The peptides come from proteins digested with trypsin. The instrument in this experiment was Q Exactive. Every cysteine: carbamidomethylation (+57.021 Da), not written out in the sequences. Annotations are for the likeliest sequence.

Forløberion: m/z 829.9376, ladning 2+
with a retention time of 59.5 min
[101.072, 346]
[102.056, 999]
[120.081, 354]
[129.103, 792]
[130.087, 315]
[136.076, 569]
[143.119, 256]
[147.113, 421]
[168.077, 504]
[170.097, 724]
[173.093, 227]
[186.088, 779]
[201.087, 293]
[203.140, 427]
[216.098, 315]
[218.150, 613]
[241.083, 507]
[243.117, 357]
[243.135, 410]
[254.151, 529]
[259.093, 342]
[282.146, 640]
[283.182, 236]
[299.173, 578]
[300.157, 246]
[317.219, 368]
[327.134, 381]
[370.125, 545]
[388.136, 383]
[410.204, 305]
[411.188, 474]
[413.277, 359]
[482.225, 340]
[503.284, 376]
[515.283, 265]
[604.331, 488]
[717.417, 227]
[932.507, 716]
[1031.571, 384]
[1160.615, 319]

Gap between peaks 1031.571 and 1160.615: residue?
They sit 129.044 apart, and that matches glutamate (E) (residue mass 129.043).

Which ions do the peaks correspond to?
147.113: y1 +K; 218.150: y2 +A; 317.219: y3 +V; 503.284: y5 +GE; 604.331: y6 +T; 717.417: y7 +L; 932.507: y9 +SQ; 1031.571: y10 +V; 1160.615: y11 +E; 186.088: b2 +QG; 299.173: b3 +L; 129.103: y1-18; 130.087: y1-17; 168.077: b2-18; 282.146: b3-17; 410.204: b4-18; 411.188: b4-17; 482.225: b5-17; 101.072: a1; 173.093: EA-28 internal; 201.087: EA internal; 216.098: SQ internal; 243.135: LE internal; 300.157: GLE internal; 102.056: immonium E

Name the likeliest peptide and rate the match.
QGLEAEVSQLTGEVAK (0.99)